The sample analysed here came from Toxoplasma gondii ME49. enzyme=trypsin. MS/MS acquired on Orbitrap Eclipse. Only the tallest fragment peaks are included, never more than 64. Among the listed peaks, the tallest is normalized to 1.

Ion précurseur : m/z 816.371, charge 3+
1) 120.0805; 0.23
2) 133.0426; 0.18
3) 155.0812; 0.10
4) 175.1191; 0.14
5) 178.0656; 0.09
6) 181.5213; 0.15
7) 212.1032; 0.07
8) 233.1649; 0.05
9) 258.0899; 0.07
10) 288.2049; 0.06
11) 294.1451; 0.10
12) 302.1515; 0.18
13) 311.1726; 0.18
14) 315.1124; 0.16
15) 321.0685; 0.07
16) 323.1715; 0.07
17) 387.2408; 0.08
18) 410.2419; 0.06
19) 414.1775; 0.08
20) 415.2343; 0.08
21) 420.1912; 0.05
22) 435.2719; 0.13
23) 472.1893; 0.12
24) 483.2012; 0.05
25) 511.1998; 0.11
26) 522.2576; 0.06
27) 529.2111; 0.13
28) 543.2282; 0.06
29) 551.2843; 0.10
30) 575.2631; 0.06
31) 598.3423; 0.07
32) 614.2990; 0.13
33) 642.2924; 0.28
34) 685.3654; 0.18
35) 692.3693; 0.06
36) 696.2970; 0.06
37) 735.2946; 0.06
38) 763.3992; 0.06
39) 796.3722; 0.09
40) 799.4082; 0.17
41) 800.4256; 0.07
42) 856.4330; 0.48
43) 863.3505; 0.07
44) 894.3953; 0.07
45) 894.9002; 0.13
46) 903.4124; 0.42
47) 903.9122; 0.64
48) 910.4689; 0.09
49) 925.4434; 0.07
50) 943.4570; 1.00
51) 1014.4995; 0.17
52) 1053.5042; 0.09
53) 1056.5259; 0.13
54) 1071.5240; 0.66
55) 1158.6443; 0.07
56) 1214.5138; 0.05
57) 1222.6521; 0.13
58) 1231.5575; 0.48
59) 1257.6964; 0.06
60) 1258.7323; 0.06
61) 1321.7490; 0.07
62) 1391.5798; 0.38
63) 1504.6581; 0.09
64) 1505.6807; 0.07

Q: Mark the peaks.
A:
175.1191 → y1+ +R
288.2049 → y2+ +L
435.2719 → y3+ +F
598.3423 → y4+ +Y
685.3654 → y5+ +S
799.4082 → y6+ +N
856.4330 → y7+ +G
943.4570 → y8+ +S
1014.4995 → y9+ +A
1071.5240 → y10+ +G
1231.5575 → y11+ +C[+57.0215]
1391.5798 → y12+ +C[+57.0215]
696.2970 → y12++
903.4124 → y16++
155.0812 → b2+ +GP
315.1124 → b3+ +C[+57.0215]
414.1775 → b4+ +V
529.2111 → b5+ +D
642.2924 → b6+ +L
796.3722 → b8+ +PG
1056.5259 → b10+ +FL
1504.6581 → b14+
925.4434 → y8-H2O+
1053.5042 → y10-H2O+
1214.5138 → y11-NH3+
894.3953 → y16-H2O++
894.9002 → y16-NH3++
511.1998 → b5-H2O+
614.2990 → a6+
258.0899 → int PC[+57.0215]
302.1515 → int PGF
321.0685 → int C[+57.0215]C[+57.0215]
415.2343 → int LPGF
472.1893 → int PC[+57.0215]VD
575.2631 → int PGFLC[+57.0215]
735.2946 → int PGFLC[+57.0215]C[+57.0215]
120.0805 → immonium F
133.0426 → immonium C(cam)
903.9122 → y16++ 13C

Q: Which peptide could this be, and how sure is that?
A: GPC[+57.0215]VDLPGFLC[+57.0215]C[+57.0215]GASGNSYFLR, 99%
Apparently also in the isolation window: NPVVAQLFAGIVM[+15.9949]EK [z=2] - b2+ 212.1032, b3+ 311.1726, b4+ 410.2419, y4+ 522.2576, y6+ 692.3693, y7+ 763.3992, y8+ 910.4689, y11+ 1222.6521